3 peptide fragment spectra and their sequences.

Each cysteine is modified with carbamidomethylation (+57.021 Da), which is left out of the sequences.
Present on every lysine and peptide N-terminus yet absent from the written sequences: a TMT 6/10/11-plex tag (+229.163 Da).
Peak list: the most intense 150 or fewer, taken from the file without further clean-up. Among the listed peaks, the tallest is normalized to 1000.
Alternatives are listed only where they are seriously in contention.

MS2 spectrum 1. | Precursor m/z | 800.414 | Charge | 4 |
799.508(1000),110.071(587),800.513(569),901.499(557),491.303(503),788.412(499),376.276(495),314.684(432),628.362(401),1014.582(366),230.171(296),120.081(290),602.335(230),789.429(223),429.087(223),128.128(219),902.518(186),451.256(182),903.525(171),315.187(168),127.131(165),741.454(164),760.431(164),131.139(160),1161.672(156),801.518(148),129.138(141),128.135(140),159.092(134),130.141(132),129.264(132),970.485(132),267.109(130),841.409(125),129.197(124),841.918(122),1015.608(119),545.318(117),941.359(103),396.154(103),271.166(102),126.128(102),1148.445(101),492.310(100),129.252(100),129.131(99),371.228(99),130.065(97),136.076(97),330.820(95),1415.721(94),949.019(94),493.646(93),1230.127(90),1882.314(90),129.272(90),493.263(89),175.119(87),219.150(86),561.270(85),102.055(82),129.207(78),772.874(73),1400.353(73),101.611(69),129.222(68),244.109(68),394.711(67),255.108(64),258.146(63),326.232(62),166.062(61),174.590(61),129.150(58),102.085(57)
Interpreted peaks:
y(1) +K: 376.276
y(2) +D: 491.303
y(3) +H: 628.362
y(3)^2: 314.684
y(4) +I: 741.454
y(4)^2: 371.228
y(6)^2 +ED: 493.263
y(11)^2: 772.874
y(12)^2 +H: 841.409
y(12)^3: 561.270
b(3) +SVE: 545.318
b(4) +G: 602.335
b(5) +W: 788.412
b(6) +I: 901.499
b(7) +L: 1014.582
internal-GW: 244.109
internal-VTG: 258.146
internal-HE: 267.109
internal-HEE: 396.154
imm. E: 102.055
imm. H: 110.071
imm. F: 120.081
imm. W: 159.092
intact tag: 230.171
tag reporter: 126.128
tag reporter: 127.131
tag reporter: 128.128
tag reporter: 128.135
tag reporter: 129.131
tag reporter: 129.138
tag reporter: 130.141
tag reporter: 131.139
y(3)^2 isotope: 315.187
y(2) isotope: 492.310
y(12)^2 isotope: 841.918
Top candidate: SVEGWILFVTGVHEEATEEDIHDK
Confidence: almost certain, 99%
Alternatives: none
Mods: only the fixed ones | Calculated mass: 3197.6287 Da | Explained intensity: 57% | Stretches of unproven order: S1-E3, F8-V12, E14-E18, E19-D20

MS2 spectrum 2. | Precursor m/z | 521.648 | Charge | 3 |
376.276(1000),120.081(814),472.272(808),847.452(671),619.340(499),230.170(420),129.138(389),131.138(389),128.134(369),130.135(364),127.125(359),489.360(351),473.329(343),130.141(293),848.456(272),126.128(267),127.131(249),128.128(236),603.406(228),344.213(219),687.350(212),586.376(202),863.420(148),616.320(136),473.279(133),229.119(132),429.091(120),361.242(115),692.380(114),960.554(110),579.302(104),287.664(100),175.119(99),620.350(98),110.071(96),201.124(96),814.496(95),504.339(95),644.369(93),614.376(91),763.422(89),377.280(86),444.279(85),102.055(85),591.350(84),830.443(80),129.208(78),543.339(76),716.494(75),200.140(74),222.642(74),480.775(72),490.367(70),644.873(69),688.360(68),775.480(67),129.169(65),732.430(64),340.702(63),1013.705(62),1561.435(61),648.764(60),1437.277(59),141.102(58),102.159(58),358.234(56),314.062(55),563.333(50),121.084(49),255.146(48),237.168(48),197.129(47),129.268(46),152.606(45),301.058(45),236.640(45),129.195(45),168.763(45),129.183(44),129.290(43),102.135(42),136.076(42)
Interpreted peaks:
y(1) +K: 376.276
y(2) +L: 489.360
y(3) +N: 603.406
y(4) +L: 716.494
b(1) +N: 344.213
b(2) +Q: 472.272
b(3) +F: 619.340
b(4) +L: 732.430
b(5) +D: 847.452
y(3)-17: 586.376
a(2): 444.279
a(3): 591.350
internal-LD-28: 201.124
internal-LD: 229.119
imm. F: 120.081
intact tag: 230.170
tag reporter: 126.128
tag reporter: 127.125
tag reporter: 127.131
tag reporter: 128.128
tag reporter: 128.134
tag reporter: 129.138
tag reporter: 130.135
tag reporter: 130.141
tag reporter: 131.138
imm. F isotope: 121.084
y(1) isotope: 377.280
b(2) isotope: 473.279
y(2) isotope: 490.367
b(5) isotope: 848.456
Top candidate: NQFLDLNLK
Confidence: almost certain, 99%
Alternatives: none
Mods: only the fixed ones | Calculated mass: 1561.9234 Da | Explained intensity: 69% | Stretches of unproven order: none

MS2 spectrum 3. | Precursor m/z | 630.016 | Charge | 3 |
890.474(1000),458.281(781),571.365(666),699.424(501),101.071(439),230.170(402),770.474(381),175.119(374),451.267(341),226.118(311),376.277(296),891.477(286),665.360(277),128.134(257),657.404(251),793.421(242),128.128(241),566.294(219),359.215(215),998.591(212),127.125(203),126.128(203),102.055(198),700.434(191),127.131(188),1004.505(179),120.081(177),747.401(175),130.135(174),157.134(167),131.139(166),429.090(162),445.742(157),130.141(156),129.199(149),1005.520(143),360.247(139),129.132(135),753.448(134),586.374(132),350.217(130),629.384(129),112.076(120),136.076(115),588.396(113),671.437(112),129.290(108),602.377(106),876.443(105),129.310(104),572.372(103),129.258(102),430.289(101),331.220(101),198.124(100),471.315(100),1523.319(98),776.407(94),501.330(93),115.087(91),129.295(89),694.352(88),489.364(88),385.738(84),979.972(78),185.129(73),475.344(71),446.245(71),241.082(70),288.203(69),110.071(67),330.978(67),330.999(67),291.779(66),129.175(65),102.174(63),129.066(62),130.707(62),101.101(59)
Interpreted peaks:
y(1) +R: 175.119
y(2) +L: 288.203
y(3) +Y: 451.267
y(4) +D: 566.294
y(5) +V: 665.360
y(6) +Q: 793.421
y(7) +P: 890.474
y(7)^2: 445.742
b(1) +E: 359.215
b(2) +V: 458.281
b(3) +L: 571.365
b(4) +Q: 699.424
a(1): 331.220
a(2): 430.289
internal-AL-28: 157.134
internal-AL: 185.129
internal-PQ-28: 198.124
internal-PQ: 226.118
imm. Q: 101.071
imm. E: 102.055
imm. Y: 136.076
intact tag: 230.170
tag reporter: 126.128
tag reporter: 127.125
tag reporter: 127.131
tag reporter: 128.128
tag reporter: 128.134
tag reporter: 129.132
tag reporter: 130.135
tag reporter: 130.141
tag reporter: 131.139
y(7)^2 isotope: 446.245
b(3) isotope: 572.372
y(7) isotope: 891.477
Top candidate: EVLQALDPQVDYLR
Confidence: almost certain, 99%
Alternatives: none
Mods: only the fixed ones | Calculated mass: 1887.0305 Da | Explained intensity: 62% | Stretches of unproven order: A5-D7

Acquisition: Origin (species): Rattus norvegicus. The peptides come from proteins digested with trypsin. Note that the instrument was LTQ Orbitrap Elite.